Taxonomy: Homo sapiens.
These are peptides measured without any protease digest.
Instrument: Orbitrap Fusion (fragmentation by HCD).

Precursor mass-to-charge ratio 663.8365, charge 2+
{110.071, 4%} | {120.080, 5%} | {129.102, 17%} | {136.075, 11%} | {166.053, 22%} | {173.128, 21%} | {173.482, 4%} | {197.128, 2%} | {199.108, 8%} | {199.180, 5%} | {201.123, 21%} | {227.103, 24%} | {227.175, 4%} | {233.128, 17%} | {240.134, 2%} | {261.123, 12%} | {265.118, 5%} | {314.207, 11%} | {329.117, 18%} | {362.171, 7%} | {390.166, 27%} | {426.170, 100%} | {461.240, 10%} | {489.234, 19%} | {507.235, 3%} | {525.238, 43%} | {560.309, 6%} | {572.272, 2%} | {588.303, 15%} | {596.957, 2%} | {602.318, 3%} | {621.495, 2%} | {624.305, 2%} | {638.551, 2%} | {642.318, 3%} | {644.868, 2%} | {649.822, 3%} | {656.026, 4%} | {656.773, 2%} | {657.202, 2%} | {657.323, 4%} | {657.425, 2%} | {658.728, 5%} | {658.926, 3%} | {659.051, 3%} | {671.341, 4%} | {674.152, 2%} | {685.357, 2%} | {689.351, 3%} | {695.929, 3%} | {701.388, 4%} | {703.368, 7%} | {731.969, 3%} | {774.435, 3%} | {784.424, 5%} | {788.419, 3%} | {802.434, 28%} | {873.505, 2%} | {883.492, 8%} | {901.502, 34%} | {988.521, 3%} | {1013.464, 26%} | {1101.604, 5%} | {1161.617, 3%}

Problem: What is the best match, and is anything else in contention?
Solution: SLLPEYVVPYM[+15.9949] (confident, 99%)

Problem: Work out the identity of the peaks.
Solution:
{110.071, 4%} n/a | {120.080, 5%} n/a | {129.102, 17%} n/a | {136.075, 11%} Y immonium | {166.053, 22%} y1 | {173.128, 21%} a2 | {173.482, 4%} n/a | {197.128, 2%} int(VP) | {199.108, 8%} int(PE-CO) | {199.180, 5%} int(LL-CO) | {201.123, 21%} b2 | {227.103, 24%} int(PE) | {227.175, 4%} int(LL) | {233.128, 17%} int(PY-CO) | {240.134, 2%} n/a | {261.123, 12%} int(PY) | {265.118, 5%} y2-CH4SO | {314.207, 11%} b3 | {329.117, 18%} y2 | {362.171, 7%} y3-CH4SO | {390.166, 27%} int(PEY) | {426.170, 100%} y3 | {461.240, 10%} y4-CH4SO | {489.234, 19%} int(PEYV) | {507.235, 3%} n/a | {525.238, 43%} y4 | {560.309, 6%} y5-CH4SO | {572.272, 2%} n/a | {588.303, 15%} int(PEYVV) | {596.957, 2%} n/a | {602.318, 3%} n/a | {621.495, 2%} n/a | {624.305, 2%} y5 | {638.551, 2%} n/a | {642.318, 3%} n/a | {644.868, 2%} n/a | {649.822, 3%} n/a | {656.026, 4%} n/a | {656.773, 2%} n/a | {657.202, 2%} n/a | {657.323, 4%} n/a | {657.425, 2%} n/a | {658.728, 5%} n/a | {658.926, 3%} n/a | {659.051, 3%} n/a | {671.341, 4%} n/a | {674.152, 2%} n/a | {685.357, 2%} b6-H2O | {689.351, 3%} n/a | {695.929, 3%} n/a | {701.388, 4%} n/a | {703.368, 7%} b6 | {731.969, 3%} n/a | {774.435, 3%} a7 | {784.424, 5%} b7-H2O | {788.419, 3%} n/a | {802.434, 28%} b7 | {873.505, 2%} a8 | {883.492, 8%} b8-H2O | {901.502, 34%} b8 | {988.521, 3%} n/a | {1013.464, 26%} y8 | {1101.604, 5%} n/a | {1161.617, 3%} b10